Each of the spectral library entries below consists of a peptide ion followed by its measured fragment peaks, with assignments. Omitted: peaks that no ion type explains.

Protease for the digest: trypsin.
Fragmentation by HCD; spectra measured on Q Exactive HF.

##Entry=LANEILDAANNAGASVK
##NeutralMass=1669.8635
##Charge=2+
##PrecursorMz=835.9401
1130.58 / 100 (y12); 1017.49 / 91 (y11); 428.21 / 62 (b4); 831.44 / 44 (y9); 902.47 / 42 (y10); 244.09 / 34 (internal NE)
1243.67 / 32 (y13); 357.18 / 29 (internal NEI); 532.31 / 25 (y6); 411.19 / 25 (b4-NH3); 461.27 / 24 (y5); 299.17 / 23 (b3)
541.30 / 19 (b5); 760.39 / 16 (y8); 400.22 / 15 (a4); 185.13 / 14 (b2); 315.13 / 13 (internal ANE); 157.13 / 12 (a2)
Estimated confidence: 99%

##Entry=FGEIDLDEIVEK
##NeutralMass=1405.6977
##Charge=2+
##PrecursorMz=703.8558
120.08 / 100 (immonium F); 205.10 / 73 (b2); 334.14 / 69 (b3); 960.49 / 68 (y8); 1073.58 / 34 (y9); 473.19 / 31 (internal DLDE)
375.22 / 30 (y3); 732.38 / 24 (y6); 1259.63 / 22 (y11); 845.46 / 21 (y7); 358.16 / 20 (internal EID); 177.10 / 17 (a2)
617.35 / 17 (y5); 276.15 / 17 (y2); 187.07 / 16 (internal GE); 488.30 / 15 (y4); 147.11 / 14 (y1); 215.14 / 14 (internal EI-CO)
306.15 / 12 (a3); 258.14 / 12 (y2-H2O); 457.23 / 11 (internal IDLD); 229.12 / 10 (internal ID); 245.08 / 10 (internal DE); 129.10 / 9 (y1-H2O)
1202.61 / 9 (y10); 201.12 / 9 (internal ID-CO); 471.25 / 8 (internal EIDL); 344.15 / 7 (internal DLD); 300.15 / 7 (internal GEI); 340.15 / 5 (internal EID-H2O)
243.13 / 5 (internal EI); 415.18 / 5 (internal GEID); 130.09 / 5 (y1-NH3); 342.21 / 4 (internal IDL); 599.34 / 4 (y5-H2O)
Estimated confidence: 99%